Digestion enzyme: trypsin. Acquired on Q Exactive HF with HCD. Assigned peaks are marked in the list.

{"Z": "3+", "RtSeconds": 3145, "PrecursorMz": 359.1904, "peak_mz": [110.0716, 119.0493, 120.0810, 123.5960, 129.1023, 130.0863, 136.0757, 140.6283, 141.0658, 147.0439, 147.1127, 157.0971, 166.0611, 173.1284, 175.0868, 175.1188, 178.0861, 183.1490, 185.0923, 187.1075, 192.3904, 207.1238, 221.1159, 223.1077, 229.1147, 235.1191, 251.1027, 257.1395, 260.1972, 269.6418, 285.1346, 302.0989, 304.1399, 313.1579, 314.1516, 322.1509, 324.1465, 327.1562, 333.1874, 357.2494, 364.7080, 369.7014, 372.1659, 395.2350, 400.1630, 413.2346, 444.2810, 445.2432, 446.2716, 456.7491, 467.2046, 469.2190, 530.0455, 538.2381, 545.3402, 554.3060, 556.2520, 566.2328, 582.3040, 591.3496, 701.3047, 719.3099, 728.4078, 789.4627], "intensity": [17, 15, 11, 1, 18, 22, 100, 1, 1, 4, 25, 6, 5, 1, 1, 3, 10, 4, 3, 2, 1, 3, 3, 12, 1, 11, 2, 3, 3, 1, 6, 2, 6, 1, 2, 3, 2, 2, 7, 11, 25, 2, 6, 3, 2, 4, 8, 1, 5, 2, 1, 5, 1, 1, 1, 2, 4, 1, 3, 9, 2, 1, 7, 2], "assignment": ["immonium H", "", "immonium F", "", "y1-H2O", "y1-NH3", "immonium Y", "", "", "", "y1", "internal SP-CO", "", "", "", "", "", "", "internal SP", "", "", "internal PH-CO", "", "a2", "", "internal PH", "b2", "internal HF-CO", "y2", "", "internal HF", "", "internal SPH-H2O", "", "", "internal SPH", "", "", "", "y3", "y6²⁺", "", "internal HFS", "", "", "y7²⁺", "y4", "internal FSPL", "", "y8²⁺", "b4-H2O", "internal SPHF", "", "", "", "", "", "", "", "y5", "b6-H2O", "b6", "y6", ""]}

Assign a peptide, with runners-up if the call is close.
YSPHFSPLK
Certainty: confident
Not ruled out: n/a